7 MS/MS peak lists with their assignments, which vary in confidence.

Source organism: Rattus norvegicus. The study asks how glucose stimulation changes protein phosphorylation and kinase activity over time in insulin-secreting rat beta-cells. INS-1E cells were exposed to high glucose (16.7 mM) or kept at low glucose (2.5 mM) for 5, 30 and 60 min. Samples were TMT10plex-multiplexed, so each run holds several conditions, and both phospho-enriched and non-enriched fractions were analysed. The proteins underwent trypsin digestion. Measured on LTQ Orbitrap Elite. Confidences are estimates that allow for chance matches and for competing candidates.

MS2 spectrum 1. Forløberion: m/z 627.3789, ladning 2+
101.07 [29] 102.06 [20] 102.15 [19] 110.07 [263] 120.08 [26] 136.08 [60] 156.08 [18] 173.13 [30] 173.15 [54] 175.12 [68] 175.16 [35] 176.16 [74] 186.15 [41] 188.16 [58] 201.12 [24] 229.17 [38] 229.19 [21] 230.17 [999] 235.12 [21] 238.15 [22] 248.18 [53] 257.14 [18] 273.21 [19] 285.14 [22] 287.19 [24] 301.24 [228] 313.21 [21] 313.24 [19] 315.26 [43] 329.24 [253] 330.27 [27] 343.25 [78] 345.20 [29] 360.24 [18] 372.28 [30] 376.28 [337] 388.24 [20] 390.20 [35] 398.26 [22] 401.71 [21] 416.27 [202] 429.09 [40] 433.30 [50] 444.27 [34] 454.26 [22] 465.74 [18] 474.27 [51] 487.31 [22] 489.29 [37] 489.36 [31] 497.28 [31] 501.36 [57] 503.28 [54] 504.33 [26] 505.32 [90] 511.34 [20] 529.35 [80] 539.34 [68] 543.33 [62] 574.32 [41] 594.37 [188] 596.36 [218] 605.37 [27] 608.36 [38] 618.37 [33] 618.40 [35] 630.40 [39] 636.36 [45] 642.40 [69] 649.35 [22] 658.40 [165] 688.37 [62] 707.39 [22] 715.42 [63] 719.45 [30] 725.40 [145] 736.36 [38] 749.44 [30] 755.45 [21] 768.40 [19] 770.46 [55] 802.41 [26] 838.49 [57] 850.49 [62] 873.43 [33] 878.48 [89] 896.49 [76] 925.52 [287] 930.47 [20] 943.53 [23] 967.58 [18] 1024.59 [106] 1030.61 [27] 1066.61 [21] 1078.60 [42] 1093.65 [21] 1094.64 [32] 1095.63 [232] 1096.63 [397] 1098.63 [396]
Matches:
- [TMT6plex]-GTTFLEK[TMT6plex] | highly likely
PTMs: a TMT 6/10/11-plex tag on the N-terminus and a TMT 6/10/11-plex tag on K7 | Elemental formula: C52[13C]8H98N10[15N]2O16 | Intensity explained: 26% | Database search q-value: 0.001 | Observed mass: 1252.743 Da
Assignments:
376.28 → y1
505.32 → y2
618.40 → y3
967.58 → y6
287.19 → b1
388.24 → b2
489.29 → b3
636.36 → b4
749.44 → b5
878.48 → b6
487.31 → y2-H2O
360.24 → a2
608.36 → a4
850.49 → a6
618.37 → precursor-H2O++
102.06 → imm(E)
120.08 → imm(F)
230.17 → whole tag

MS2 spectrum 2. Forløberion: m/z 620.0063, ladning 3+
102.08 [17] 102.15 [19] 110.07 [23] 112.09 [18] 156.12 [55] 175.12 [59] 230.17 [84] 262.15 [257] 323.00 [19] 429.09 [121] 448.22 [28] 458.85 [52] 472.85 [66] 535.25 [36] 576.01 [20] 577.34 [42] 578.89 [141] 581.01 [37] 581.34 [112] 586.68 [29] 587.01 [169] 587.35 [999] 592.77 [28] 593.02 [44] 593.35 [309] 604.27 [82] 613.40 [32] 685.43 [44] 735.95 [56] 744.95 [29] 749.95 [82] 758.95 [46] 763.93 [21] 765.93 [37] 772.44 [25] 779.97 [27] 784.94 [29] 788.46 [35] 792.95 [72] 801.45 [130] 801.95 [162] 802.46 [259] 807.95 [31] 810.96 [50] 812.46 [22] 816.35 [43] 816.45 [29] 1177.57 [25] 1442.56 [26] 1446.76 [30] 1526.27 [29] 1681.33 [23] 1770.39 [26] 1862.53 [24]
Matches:
- [TMT6plex]-K[TMT6plex]K[TMT6plex]PDS[Phospho]SGESR | almost certain
PTMs: a TMT 6/10/11-plex tag on the N-terminus, a TMT 6/10/11-plex tag on K1, a TMT 6/10/11-plex tag on K2 and phosphorylation on S5 | Elemental formula: C67[13C]12H136N18[15N]3O27P | Intensity explained: 46% | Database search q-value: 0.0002 | Observed mass: 1856.997 Da
Assignments:
175.12 → y1
262.15 → y2
448.22 → y4
535.25 → y5
472.85 → b2++
578.89 → b4++
604.27 → y6-H3PO4
816.35 → y8-H3PO4
613.40 → b5-H3PO4++
685.43 → b7-H3PO4++
749.95 → b8-H3PO4++
587.35 → precursor-H3PO4+++
112.09 → imm(R-NH3)
230.17 → whole tag

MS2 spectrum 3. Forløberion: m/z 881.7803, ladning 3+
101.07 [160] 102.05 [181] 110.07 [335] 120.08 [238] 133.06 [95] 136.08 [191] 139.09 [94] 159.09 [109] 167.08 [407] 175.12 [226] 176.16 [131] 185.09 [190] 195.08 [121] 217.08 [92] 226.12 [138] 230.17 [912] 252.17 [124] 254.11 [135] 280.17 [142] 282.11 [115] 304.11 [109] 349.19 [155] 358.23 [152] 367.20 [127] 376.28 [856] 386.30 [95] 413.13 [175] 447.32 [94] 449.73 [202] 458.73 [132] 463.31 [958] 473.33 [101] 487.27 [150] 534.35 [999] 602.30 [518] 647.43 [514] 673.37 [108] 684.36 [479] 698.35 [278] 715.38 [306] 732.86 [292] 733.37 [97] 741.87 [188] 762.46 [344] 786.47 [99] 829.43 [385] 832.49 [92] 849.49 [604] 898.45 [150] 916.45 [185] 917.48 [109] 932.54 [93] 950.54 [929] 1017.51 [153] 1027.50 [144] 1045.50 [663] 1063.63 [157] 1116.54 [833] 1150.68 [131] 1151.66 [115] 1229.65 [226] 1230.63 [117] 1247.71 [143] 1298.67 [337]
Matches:
- [TMT6plex]-QEDLNSEALS[Phospho]PSITSDLASK[TMT6plex] | almost certain
PTMs: a TMT 6/10/11-plex tag on the N-terminus, phosphorylation on S10 and a TMT 6/10/11-plex tag on K20 | Elemental formula: C103[13C]8H186N25[15N]2O44P | Intensity explained: 67% | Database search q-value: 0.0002 | Observed mass: 2642.319 Da
Assignments:
376.28 → y1
463.31 → y2
534.35 → y3
647.43 → y4
762.46 → y5
849.49 → y6
950.54 → y7
1063.63 → y8
1247.71 → y10
358.23 → b1
487.27 → b2
602.30 → b3
715.38 → b4
829.43 → b5
916.45 → b6
1045.50 → b7
1116.54 → b8
698.35 → b4-NH3
898.45 → b6-H2O
1027.50 → b7-H2O
1017.51 → a7
167.08 → int PS-H2O
185.09 → int PS
217.08 → int SE
304.11 → int TSD
101.07 → imm(Q)
102.05 → imm(E)
230.17 → whole tag

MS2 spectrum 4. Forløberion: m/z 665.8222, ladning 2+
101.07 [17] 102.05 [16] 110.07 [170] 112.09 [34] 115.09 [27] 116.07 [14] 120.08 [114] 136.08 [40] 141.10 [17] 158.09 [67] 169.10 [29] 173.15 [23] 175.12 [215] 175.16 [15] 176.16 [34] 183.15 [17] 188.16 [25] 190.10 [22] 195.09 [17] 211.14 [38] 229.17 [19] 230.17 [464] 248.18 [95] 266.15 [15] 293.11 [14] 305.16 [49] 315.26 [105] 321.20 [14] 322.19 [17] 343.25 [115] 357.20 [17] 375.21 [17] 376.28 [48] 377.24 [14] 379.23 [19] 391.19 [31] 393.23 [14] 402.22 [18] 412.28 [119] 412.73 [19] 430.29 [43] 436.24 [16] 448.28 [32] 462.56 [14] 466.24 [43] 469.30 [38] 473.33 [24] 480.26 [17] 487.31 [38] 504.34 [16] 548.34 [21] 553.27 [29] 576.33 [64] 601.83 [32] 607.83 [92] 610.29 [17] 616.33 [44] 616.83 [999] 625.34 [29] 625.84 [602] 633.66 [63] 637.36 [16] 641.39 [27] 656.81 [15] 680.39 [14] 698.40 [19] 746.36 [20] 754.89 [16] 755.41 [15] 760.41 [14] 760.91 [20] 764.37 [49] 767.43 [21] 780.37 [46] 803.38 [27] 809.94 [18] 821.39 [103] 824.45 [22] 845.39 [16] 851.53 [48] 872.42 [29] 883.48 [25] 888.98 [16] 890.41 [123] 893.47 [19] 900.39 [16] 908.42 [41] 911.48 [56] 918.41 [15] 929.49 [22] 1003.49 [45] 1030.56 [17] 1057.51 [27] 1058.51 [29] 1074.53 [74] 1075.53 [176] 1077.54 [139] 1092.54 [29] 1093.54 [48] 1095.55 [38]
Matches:
- [TMT6plex]-LS[Phospho]GPGGSGSFR | highly likely
- [TMT6plex]-LSGPGGS[Phospho]GSFR | less likely
The peaks do not settle the modification site.
PTMs: a TMT 6/10/11-plex tag on the N-terminus and phosphorylation on S2 | Elemental formula: C51[13C]4H89N15[15N]O20P | Intensity explained: 48% | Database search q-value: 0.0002 | Observed mass: 1329.630 Da
Assignments (first sequence):
175.12 → y1
322.19 → y2
466.24 → y4
553.27 → y5
610.29 → y6
764.37 → y8
821.39 → y9
343.25 → b1
158.09 → y1-NH3
305.16 → y2-NH3
746.36 → y8-H2O
803.38 → y9-H2O
890.41 → y10-H3PO4
412.28 → b2-H3PO4
469.30 → b3-H3PO4
680.39 → b6-H3PO4
767.43 → b7-H3PO4
824.45 → b8-H3PO4
911.48 → b9-H3PO4
315.26 → a1
616.83 → precursor-H3PO4++
656.81 → precursor-H2O++
112.09 → imm(R-NH3)
120.08 → imm(F)
230.17 → whole tag

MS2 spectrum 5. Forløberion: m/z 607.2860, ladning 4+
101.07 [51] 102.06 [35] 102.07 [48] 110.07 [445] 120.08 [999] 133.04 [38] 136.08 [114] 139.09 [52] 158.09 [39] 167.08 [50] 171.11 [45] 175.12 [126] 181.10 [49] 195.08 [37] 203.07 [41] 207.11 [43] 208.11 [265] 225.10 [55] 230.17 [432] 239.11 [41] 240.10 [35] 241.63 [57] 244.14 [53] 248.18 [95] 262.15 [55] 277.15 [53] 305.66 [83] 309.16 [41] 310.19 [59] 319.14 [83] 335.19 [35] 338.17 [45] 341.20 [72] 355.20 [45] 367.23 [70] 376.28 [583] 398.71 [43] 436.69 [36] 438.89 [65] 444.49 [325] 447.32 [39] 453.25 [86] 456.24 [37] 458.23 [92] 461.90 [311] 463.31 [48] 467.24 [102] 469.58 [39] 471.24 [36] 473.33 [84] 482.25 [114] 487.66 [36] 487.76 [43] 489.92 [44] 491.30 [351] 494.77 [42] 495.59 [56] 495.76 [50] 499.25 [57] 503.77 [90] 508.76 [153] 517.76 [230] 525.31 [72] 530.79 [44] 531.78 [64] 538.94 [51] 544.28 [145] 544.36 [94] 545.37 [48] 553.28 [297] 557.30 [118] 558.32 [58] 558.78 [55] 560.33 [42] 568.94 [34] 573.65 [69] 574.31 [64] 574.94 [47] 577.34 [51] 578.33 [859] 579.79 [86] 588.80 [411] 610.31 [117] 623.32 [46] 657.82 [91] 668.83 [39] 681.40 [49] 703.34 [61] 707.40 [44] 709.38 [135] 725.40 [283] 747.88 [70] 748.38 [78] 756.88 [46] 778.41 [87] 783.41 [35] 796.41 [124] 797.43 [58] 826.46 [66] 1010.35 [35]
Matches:
- [TMT6plex]-HDAGVSHTAAC[Carbamidomethyl]S[Phospho]PTFSDK[TMT6plex] | about even
- [TMT6plex]-HDAGVSHT[Phospho]AAC[Carbamidomethyl]SPTFSDK[TMT6plex] | about even
The peaks do not settle the modification site.
Observed mass: 2425.115 Da
Assignments (first sequence):
376.28 → y1
491.30 → y2
578.33 → y3
725.40 → y4
826.46 → y5
367.23 → b1
482.25 → b2
241.63 → b2++
277.15 → b3++
610.31 → b4
305.66 → b4++
709.38 → b5
355.20 → b5++
796.41 → b6
398.71 → b6++
467.24 → b7++
517.76 → b8++
588.80 → b10++
560.33 → y3-H2O
707.40 → y4-H2O
453.25 → y6-H2O++
778.41 → b6-H2O
458.23 → b7-H2O++
508.76 → b8-H2O++
544.28 → b9-H2O++
579.79 → b10-H2O++
703.34 → b12-H3PO4++
525.31 → a3
203.07 → int SD
225.10 → int SH
239.11 → int HT
110.07 → imm(H)
120.08 → imm(F)
133.04 → imm(C(cam))
230.17 → whole tag

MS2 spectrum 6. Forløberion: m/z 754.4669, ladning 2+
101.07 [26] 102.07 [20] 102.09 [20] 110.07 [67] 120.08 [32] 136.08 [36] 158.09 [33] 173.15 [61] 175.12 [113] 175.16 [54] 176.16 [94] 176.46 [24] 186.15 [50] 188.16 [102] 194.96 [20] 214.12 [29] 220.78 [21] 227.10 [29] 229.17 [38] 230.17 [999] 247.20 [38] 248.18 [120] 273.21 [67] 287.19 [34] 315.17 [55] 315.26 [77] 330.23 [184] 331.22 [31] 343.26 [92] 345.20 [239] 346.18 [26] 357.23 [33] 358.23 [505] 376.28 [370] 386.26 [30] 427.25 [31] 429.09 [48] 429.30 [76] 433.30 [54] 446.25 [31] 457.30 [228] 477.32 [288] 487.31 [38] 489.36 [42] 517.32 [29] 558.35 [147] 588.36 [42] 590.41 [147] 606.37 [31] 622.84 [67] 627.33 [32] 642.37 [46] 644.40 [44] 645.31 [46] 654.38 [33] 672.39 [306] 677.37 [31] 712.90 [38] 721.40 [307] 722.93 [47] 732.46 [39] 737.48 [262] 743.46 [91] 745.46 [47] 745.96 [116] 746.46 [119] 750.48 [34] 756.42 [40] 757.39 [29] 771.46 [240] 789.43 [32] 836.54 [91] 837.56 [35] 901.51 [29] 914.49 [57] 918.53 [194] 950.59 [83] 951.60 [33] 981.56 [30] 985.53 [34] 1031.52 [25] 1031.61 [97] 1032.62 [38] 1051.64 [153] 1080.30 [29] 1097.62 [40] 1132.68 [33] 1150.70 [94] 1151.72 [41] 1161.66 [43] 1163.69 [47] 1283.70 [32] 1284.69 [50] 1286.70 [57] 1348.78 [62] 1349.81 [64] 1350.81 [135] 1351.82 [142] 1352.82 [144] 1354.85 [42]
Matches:
- [TMT6plex]-QVTNVFITK[TMT6plex] | almost certain
PTMs: a TMT 6/10/11-plex tag on the N-terminus and a TMT 6/10/11-plex tag on K9 | Elemental formula: C64[13C]8H120N14[15N]2O18 | Intensity explained: 56% | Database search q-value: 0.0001 | Observed mass: 1506.919 Da
Assignments:
376.28 → y1
477.32 → y2
590.41 → y3
737.48 → y4
836.54 → y5
950.59 → y6
1051.64 → y7
1150.70 → y8
358.23 → b1
457.30 → b2
558.35 → b3
672.39 → b4
771.46 → b5
918.53 → b6
1031.61 → b7
517.32 → y7-H2O++
654.38 → b4-H2O
330.23 → a1
429.30 → a2
644.40 → a4
743.46 → a5
745.46 → precursor-H2O++
745.96 → precursor-NH3++
214.12 → int NV
315.17 → int VTN
101.07 → imm(Q)
120.08 → imm(F)
230.17 → whole tag
746.46 → precursor-NH3++ isotope

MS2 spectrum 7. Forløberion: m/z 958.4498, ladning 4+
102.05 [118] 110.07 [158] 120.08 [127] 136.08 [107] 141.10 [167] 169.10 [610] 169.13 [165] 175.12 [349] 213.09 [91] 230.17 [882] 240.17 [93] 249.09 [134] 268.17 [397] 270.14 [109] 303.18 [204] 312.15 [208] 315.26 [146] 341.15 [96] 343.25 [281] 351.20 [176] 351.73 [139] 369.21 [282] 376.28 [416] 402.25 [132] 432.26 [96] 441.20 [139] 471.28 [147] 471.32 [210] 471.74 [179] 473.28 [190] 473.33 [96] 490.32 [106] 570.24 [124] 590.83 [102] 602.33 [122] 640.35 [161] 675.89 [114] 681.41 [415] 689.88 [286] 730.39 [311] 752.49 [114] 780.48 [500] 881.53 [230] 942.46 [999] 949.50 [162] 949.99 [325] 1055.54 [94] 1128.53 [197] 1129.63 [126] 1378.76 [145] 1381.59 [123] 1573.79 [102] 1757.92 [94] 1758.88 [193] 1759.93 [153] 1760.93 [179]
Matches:
- [TMT6plex]-GPSPLVTM[Oxidation]T[Phospho]PAVPAVTPVDEESSDGEPDQEAVQR | more likely than not
- [TMT6plex]-GPSPLVT[Phospho]M[Oxidation]TPAVPAVTPVDEESSDGEPDQEAVQR | less likely
The peaks do not settle the modification site.
Observed mass: 3829.770 Da
Assignments (first sequence):
175.12 → y1
303.18 → y2
402.25 → y3
473.28 → y4
602.33 → y5
730.39 → y6
942.46 → y8
471.74 → y8++
1128.53 → y10
471.28 → b3
681.41 → b5
780.48 → b6
881.53 → b7
1573.79 → b13
1378.76 → b12-H3PO4
752.49 → a6
268.17 → int PAV
312.15 → int PVD
341.15 → int PDQ
369.21 → int PAVT
441.20 → int PVDE
570.24 → int PVDEE
102.05 → imm(E)
230.17 → whole tag